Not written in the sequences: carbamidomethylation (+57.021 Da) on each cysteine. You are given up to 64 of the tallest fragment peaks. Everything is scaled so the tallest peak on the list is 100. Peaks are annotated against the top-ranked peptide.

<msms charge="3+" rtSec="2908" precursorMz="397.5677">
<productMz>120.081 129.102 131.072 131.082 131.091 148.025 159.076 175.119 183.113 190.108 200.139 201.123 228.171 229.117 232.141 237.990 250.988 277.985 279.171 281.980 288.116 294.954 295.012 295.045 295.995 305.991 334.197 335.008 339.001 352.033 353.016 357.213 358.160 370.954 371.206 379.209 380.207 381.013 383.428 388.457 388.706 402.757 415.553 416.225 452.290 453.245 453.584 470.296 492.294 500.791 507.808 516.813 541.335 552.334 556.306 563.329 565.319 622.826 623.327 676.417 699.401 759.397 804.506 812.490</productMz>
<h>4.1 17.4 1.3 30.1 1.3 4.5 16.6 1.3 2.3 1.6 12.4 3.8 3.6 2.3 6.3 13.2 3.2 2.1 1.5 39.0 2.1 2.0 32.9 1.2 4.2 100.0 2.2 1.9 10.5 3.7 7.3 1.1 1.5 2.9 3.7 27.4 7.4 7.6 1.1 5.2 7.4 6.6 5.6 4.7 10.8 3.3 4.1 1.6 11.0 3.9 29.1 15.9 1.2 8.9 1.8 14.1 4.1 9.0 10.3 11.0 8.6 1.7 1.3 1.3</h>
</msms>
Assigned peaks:
m/z 175.119: y1
m/z 232.141: y2
m/z 379.209: y3
m/z 190.108: y3++
m/z 492.294: y4
m/z 563.329: y5
m/z 676.417: y6
m/z 804.506: y7
m/z 402.757: y7++
m/z 452.290: y8++
m/z 516.813: y9++
m/z 552.334: y10++
m/z 159.076: b2
m/z 288.116: b3
m/z 699.401: b7
m/z 812.490: b8
m/z 507.808: y9-H2O++
m/z 131.082: a2
m/z 357.213: internal-EVK
m/z 470.296: internal-EVKL
m/z 120.081: imm F
Rank 1: SAEVKLAIFGR
Probability correct: 99%
Mods: none
Chemical formula: C54H91N15O15
Calculated monoisotopic mass: 1189.6819 Da
Precursor error: -0.5 ppm
Explained intensity: 37%
Backbone bonds with an ion: 10 of 10
Species: Homo sapiens
Residues whose order the peaks leave open: none

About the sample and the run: Organism: Homo sapiens. Proteolytic enzyme: trypsin. Fragmentation technique: HCD.